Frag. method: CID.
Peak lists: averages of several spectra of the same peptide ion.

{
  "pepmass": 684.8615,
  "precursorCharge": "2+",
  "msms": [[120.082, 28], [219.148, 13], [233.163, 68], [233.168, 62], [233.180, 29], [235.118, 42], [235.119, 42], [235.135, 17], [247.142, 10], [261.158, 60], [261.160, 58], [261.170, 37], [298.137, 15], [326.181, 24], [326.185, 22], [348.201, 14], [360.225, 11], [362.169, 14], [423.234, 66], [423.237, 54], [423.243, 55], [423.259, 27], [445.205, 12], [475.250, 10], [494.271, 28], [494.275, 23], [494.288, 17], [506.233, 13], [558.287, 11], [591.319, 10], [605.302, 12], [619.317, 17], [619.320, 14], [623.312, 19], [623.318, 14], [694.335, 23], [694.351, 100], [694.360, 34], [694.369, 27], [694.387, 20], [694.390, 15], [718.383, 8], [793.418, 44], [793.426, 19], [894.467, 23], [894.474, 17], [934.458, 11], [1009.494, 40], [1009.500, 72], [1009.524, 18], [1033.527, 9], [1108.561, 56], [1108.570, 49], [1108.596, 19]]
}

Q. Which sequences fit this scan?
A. IFVDTVAEAPHIG
ID confidence: very strong

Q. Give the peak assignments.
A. y3 = 326.181; y4 = 423.234; y5 = 494.271; y6 = 623.312; y7 = 694.351; y8 = 793.418; y9 = 894.467; y10 = 1009.494; y11 = 1108.561; b2 = 261.160; b3 = 360.225; b4 = 475.250; y6-H2O = 605.302; y12-H2O^2 = 619.317; b5-H2O = 558.287; a2 = 233.163; int. EAP = 298.137; int. PHI = 348.201; int. FVD = 362.169; F immonium = 120.082

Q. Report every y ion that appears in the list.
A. y3, y4, y5, y6, y7, y8, y9, y10 and y11.

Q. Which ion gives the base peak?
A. What appears at m/z 694.351 is y7, namely the last 7 residues (AEAPHIG), charge 1+.

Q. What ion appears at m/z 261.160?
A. The peak at m/z 261.160 belongs to b2, i.e. the first 2 residues (IF), charge 1+.

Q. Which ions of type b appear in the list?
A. b2, b3 and b4.